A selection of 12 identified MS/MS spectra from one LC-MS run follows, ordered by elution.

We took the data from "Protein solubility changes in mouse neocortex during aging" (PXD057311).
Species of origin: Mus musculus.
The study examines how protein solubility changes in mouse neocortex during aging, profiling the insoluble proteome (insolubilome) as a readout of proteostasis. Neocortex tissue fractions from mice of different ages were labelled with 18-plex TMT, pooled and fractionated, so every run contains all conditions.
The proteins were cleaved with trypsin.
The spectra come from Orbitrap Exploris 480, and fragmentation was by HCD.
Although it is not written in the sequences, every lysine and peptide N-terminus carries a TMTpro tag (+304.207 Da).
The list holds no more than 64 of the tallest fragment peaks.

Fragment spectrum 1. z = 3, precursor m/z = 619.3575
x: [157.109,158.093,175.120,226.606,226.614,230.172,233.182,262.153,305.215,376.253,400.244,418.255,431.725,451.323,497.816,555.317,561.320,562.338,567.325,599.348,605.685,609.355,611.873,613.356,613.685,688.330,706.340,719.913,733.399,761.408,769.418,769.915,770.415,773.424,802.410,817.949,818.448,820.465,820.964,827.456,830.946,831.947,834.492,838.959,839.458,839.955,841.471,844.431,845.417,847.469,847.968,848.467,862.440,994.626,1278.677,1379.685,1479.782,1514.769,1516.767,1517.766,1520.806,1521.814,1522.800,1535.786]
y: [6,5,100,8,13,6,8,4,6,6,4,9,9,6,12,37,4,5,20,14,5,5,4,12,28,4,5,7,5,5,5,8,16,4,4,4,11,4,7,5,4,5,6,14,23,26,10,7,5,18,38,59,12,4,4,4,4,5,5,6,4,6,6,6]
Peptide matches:
#1 AAKDEVSESRR (confidence 99%)
Identified fragments:
* 157.11 = y1-H2O+
* 158.09 = y1-NH3+
* 175.12 = y1+
* 305.22 = intact tag
* 376.25 = b1+
* 400.24 = y3-H2O+
* 418.26 = y3+
* 431.73 = y7++
* 497.82 = b4++
* 562.34 = b5++
* 611.87 = b6++
* 613.36 = p-H2O+++
* 613.69 = p-NH3+++
* 719.91 = b8++
* 733.40 = y6+
* 841.47 = b10++
* 844.43 = y7-H2O+
* 845.42 = y7-NH3+
* 862.44 = y7+
* 994.63 = b4+

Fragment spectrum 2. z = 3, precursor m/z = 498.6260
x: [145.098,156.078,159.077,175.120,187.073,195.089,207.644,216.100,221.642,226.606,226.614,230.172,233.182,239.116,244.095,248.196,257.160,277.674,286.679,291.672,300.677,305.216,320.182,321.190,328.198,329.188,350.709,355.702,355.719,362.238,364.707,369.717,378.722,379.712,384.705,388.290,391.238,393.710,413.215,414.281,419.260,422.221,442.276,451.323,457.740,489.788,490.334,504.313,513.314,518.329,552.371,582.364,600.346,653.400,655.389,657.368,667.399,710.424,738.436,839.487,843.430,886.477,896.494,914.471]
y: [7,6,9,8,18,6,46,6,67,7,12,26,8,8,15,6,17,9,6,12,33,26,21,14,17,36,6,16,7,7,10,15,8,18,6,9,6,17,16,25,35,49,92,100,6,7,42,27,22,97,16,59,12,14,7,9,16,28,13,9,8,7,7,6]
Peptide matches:
#1 GGVHTADTK (confidence 99%)
Identified fragments:
* 305.22 = intact tag
* 328.20 = b4++
* 362.24 = b1+
* 378.72 = b5++
* 419.26 = b2+
* 451.32 = y1+
* 490.33 = a3+
* 518.33 = b3+
* 552.37 = y2+
* 655.39 = b4+
* 667.40 = y3+
* 738.44 = y4+
* 839.49 = y5+
Probably co-isolated: HASGEGAMK, 3+, precursor 499.28. Ions: b2+ 513.31, y2+ 582.36, b3+ 600.35, y3+ 653.40, b4+ 657.37, y4+ 710.42, b6+ 843.43, y6+ 896.49, b7+ 914.47

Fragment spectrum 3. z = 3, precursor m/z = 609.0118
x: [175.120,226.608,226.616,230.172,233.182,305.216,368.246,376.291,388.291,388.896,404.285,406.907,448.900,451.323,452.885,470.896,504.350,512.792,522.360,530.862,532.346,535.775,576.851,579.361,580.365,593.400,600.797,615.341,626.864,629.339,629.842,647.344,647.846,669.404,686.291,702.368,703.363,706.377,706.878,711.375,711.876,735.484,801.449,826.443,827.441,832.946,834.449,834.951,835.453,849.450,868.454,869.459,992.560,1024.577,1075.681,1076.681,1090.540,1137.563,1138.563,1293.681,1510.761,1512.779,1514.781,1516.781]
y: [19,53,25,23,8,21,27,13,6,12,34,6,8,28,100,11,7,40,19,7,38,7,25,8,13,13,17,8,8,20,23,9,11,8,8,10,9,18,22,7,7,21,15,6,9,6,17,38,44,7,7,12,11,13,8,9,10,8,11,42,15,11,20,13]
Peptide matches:
#1 VQPGDSSDGKAR (confidence 90%)
Identified fragments:
* 175.12 = y1+
* 305.22 = intact tag
* 368.25 = y4++
* 376.29 = a1+
* 404.29 = b1+
* 504.35 = a2+
* 512.79 = y7++
* 532.35 = b2+
* 647.34 = y10++
* 647.85 = y10++ M+1
* 702.37 = y11-H2O++
* 711.38 = y11++
* 711.88 = y11++ M+1
* 735.48 = y4+
* 801.45 = b5+
* 1024.58 = y7+
* 1090.54 = b8+
* 1293.68 = y10+

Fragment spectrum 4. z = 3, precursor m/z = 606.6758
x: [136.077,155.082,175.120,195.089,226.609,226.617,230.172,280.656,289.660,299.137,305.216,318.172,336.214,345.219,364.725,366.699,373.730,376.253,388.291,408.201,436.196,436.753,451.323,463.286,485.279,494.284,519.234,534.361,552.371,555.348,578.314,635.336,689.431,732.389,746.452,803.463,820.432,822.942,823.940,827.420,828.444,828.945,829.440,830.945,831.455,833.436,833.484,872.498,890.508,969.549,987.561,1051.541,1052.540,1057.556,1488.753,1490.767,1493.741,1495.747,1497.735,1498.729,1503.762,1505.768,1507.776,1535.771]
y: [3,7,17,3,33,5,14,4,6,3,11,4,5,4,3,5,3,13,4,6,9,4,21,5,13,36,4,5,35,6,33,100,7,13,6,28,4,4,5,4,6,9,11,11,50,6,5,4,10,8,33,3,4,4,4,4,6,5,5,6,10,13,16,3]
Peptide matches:
#1 SGEVKQYQDR (confidence 90%)
Identified fragments:
* 136.08 = Imm-Y
* 175.12 = y1+
* 305.22 = intact tag
* 555.35 = b5++
* 578.31 = b3+

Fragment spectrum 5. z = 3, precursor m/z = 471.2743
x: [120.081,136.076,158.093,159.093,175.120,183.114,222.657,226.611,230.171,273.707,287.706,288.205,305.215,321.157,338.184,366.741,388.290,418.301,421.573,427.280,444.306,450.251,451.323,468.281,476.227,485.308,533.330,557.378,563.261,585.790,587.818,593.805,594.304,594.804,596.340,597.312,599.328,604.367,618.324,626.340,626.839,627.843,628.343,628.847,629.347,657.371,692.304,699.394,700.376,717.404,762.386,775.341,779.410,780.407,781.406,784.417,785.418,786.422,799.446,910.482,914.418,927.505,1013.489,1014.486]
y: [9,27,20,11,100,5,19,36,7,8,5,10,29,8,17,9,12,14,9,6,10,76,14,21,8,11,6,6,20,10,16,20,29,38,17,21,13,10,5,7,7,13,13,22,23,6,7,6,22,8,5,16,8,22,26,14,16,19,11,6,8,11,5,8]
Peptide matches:
#1 YQVTGDRLR (confidence 99%)
Identified fragments:
* 136.08 = Imm-Y
* 158.09 = y1-NH3+
* 175.12 = y1+
* 222.66 = y3++
* 288.21 = y2+
* 305.22 = intact tag
* 427.28 = y3-NH3+
* 444.31 = y3+
* 468.28 = b1+
* 596.34 = b2+
* 599.33 = y5-NH3+
* 699.39 = y6-H2O+
* 700.38 = y6-NH3+
* 717.40 = y6+
* 799.45 = y7-NH3+
* 927.51 = y8-NH3+

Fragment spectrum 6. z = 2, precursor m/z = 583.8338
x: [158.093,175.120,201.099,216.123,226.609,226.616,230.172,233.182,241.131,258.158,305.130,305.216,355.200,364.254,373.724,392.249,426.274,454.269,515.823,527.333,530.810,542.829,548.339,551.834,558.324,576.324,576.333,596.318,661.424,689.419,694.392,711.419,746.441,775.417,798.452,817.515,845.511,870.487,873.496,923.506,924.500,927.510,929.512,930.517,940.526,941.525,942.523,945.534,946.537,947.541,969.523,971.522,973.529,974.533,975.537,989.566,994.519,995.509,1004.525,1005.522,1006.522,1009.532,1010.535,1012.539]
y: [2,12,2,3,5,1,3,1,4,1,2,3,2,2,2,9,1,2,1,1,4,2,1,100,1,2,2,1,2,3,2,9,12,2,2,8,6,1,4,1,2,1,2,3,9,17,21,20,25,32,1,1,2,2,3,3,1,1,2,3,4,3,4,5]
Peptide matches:
#1 SPSLGVM(ox)R (confidence 90%)
Identified fragments:
* 158.09 = y1-NH3+
* 175.12 = y1+
* 258.16 = y2-CH4SO+
* 305.13 = y2-NH3+
* 305.22 = intact tag
* 364.25 = a1+
* 392.25 = b1+
* 527.33 = y5-CH4SO+
* 548.34 = a3+
* 551.83 = p-CH4SO++
* 558.32 = b3-H2O+
* 576.33 = b3+
* 661.42 = a4+
* 689.42 = b4+
* 711.42 = y7-CH4SO+
* 746.44 = b5+
* 775.42 = y7+
* 817.52 = a6+
* 845.51 = b6+
* 974.53 = b7-H2O+
* 975.54 = b7-H2O+ M+1

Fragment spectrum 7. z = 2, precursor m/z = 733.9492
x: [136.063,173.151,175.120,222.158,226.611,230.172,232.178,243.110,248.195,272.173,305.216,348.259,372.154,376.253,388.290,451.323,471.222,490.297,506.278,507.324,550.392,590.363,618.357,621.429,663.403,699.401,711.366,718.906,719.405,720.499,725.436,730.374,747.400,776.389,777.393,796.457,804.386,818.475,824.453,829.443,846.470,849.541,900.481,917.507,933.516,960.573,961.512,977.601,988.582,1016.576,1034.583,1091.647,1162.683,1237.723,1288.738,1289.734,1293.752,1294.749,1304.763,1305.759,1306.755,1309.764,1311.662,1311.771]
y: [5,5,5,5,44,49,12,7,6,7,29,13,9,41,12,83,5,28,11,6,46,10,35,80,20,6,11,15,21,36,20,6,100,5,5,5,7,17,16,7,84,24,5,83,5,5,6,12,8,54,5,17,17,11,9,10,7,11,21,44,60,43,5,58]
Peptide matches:
#1 ANQEVAVK (confidence 99%)
Identified fragments:
* 243.11 = internal-NQ
* 305.22 = intact tag
* 348.26 = a1+
* 372.15 = internal-NQE
* 376.25 = b1+
* 451.32 = y1+
* 471.22 = internal-NQEV
* 490.30 = b2+
* 550.39 = y2+
* 590.36 = a3+
* 618.36 = b3+
* 621.43 = y3+
* 719.41 = a4+
* 720.50 = y4+
* 725.44 = p-NH3++
* 730.37 = b4-NH3+
* 747.40 = b4+
* 818.48 = a5+
* 829.44 = b5-NH3+
* 846.47 = b5+
* 849.54 = y5+
* 900.48 = b6-NH3+
* 917.51 = b6+
* 960.57 = y6-NH3+
* 977.60 = y6+
* 988.58 = a7+
* 1016.58 = b7+
* 1091.65 = y7+

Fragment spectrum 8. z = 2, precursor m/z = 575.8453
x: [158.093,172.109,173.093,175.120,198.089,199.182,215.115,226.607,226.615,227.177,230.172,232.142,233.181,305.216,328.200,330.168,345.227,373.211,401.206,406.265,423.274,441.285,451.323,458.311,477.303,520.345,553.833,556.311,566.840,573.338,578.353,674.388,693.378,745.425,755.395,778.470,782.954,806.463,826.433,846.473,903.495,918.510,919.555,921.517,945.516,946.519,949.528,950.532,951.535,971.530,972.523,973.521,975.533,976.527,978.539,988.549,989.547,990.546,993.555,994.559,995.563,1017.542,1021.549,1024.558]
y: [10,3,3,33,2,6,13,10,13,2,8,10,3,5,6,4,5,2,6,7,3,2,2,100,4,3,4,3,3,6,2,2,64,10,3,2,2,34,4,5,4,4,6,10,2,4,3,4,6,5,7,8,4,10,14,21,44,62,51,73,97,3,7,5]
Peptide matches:
#1 TATDLIGR (confidence 99%)
Identified fragments:
* 158.09 = y1-NH3+
* 175.12 = y1+
* 215.12 = y2-NH3+
* 232.14 = y2+
* 305.22 = intact tag
* 328.20 = y3-NH3+
* 330.17 = internal-TDL
* 345.23 = y3+
* 401.21 = internal-ATDL
* 406.27 = b1+
* 441.29 = y4-NH3+
* 458.31 = y4+
* 477.30 = b2+
* 556.31 = y5-NH3+
* 566.84 = p-H2O++
* 573.34 = y5+
* 578.35 = b3+
* 674.39 = y6+
* 693.38 = b4+
* 745.43 = y7+
* 778.47 = a5+
* 806.46 = b5+
* 919.56 = b6+

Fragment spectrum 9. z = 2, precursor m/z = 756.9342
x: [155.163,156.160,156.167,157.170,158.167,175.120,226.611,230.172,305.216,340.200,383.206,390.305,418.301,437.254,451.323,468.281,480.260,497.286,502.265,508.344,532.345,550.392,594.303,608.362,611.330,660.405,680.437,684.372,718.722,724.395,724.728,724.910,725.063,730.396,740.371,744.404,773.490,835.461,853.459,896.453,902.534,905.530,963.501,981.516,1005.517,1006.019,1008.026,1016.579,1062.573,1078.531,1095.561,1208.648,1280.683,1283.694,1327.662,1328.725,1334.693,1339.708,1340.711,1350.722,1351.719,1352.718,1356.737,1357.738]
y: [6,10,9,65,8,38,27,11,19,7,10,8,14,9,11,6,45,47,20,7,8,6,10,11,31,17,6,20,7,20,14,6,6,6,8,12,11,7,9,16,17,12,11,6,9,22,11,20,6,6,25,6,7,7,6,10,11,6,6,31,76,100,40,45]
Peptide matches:
#1 LNQLENPPQR (confidence 99%)
Identified fragments:
* 175.12 = y1+
* 305.22 = intact tag
* 383.21 = y3-NH3+
* 390.31 = a1+
* 418.30 = b1+
* 480.26 = y4-NH3+
* 497.29 = y4+
* 532.35 = b2+
* 594.30 = y5-NH3+
* 611.33 = y5+
* 660.41 = b3+
* 740.37 = y6+
* 773.49 = b4+
* 853.46 = y7+
* 902.53 = b5+
* 963.50 = y8-H2O+
* 981.52 = y8+
* 1016.58 = b6+
* 1078.53 = y9-NH3+
* 1095.56 = y9+

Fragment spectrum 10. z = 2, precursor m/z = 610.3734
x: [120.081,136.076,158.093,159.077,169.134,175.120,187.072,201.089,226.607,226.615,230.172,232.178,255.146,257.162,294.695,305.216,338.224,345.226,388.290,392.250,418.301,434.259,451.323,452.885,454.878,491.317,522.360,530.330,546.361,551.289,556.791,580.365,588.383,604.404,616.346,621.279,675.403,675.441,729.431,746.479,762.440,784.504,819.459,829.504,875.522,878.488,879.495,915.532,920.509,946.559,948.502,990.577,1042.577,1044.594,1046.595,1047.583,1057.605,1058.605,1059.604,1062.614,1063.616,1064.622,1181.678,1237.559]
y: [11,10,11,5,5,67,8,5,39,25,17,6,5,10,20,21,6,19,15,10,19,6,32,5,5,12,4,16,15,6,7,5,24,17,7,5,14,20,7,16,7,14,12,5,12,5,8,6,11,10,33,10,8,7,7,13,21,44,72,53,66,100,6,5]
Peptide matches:
#1 SVLAAEAVR (confidence 99%)
Identified fragments:
* 158.09 = y1-NH3+
* 175.12 = y1+
* 257.16 = y2-NH3+
* 305.22 = intact tag
* 345.23 = y3+
* 392.25 = b1+
* 491.32 = b2+
* 604.40 = b3+
* 616.35 = y6+
* 675.44 = b4+
* 729.43 = y7+
* 746.48 = b5+
* 875.52 = b6+
* 946.56 = b7+
Probably co-isolated: LQESGEVPVHK, 3+, precursor 611.03. Ions: y1+ 451.32, b2+ 546.36, y2+ 588.38, b3+ 675.40, b4+ 762.44, y4+ 784.50, b5+ 819.46, b6+ 948.50

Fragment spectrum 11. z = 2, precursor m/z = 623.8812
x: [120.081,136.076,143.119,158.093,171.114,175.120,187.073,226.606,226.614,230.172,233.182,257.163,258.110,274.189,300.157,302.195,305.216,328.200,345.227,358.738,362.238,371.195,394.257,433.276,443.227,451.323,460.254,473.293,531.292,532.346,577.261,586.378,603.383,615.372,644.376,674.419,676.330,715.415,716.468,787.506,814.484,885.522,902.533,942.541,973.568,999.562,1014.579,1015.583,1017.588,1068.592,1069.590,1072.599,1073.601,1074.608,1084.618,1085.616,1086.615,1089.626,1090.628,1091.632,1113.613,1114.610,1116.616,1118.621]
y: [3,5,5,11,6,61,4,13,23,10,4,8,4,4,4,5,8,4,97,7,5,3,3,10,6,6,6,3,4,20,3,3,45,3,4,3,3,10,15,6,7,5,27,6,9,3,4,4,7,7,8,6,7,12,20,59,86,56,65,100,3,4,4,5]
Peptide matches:
#1 GAVAIADAVR (confidence 99%)
Identified fragments:
* 158.09 = y1-NH3+
* 175.12 = y1+
* 257.16 = y2-NH3+
* 258.11 = internal-ADA
* 274.19 = y2+
* 300.16 = internal-IAD
* 305.22 = intact tag
* 328.20 = y3-NH3+
* 345.23 = y3+
* 362.24 = b1+
* 371.20 = internal-AIAD
* 433.28 = b2+
* 443.23 = y4-NH3+
* 460.25 = y4+
* 531.29 = y5+
* 532.35 = b3+
* 603.38 = b4+
* 615.37 = p-NH3++
* 644.38 = y6+
* 715.42 = y7+
* 716.47 = b5+
* 787.51 = b6+
* 814.48 = y8+
* 885.52 = y9+
* 902.53 = b7+
* 973.57 = b8+

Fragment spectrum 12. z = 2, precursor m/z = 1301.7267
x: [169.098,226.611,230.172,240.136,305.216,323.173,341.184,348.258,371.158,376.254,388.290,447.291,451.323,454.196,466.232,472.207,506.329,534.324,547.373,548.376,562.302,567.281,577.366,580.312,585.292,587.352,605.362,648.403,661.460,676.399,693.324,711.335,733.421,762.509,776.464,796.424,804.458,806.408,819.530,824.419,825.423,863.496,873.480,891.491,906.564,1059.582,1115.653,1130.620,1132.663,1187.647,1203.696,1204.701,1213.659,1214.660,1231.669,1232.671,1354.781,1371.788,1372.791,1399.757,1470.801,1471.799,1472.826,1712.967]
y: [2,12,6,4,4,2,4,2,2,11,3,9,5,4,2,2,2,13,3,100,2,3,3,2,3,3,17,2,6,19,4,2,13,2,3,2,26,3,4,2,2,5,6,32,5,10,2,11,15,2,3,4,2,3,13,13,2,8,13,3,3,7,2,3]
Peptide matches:
#1 AASAAGASPAATPAAPESGTIPK (confidence 99%)
Identified fragments:
* 169.10 = internal-PA
* 240.14 = internal-PAA
* 305.22 = intact tag
* 341.18 = internal-PAAT
* 348.26 = a1+
* 371.16 = internal-PESG
* 376.25 = b1+
* 447.29 = b2+
* 451.32 = y1+
* 466.23 = internal-PAAPE
* 472.21 = internal-PESGT
* 506.33 = a3+
* 534.32 = b3+
* 548.38 = y2+
* 577.37 = a4+
* 585.29 = internal-PESGTI
* 587.35 = b4-H2O+
* 605.36 = b4+
* 648.40 = a5+
* 661.46 = y3+
* 676.40 = b5+
* 733.42 = b6+
* 762.51 = y4+
* 776.46 = a7+
* 804.46 = b7+
* 819.53 = y5+
* 863.50 = a8+
* 873.48 = b8-H2O+
* 891.49 = b8+
* 906.56 = y6+
* 1059.58 = b10+
* 1130.62 = b11+
* 1132.66 = y8+
* 1203.70 = y9+
* 1204.70 = y9+ M+1
* 1213.66 = b12-H2O+
* 1214.66 = b12-H2O+ M+1
* 1231.67 = b12+
* 1232.67 = b12+ M+1
* 1371.79 = y11+
* 1372.79 = y11+ M+1
* 1399.76 = b14+
* 1470.80 = b15+
* 1472.83 = y12+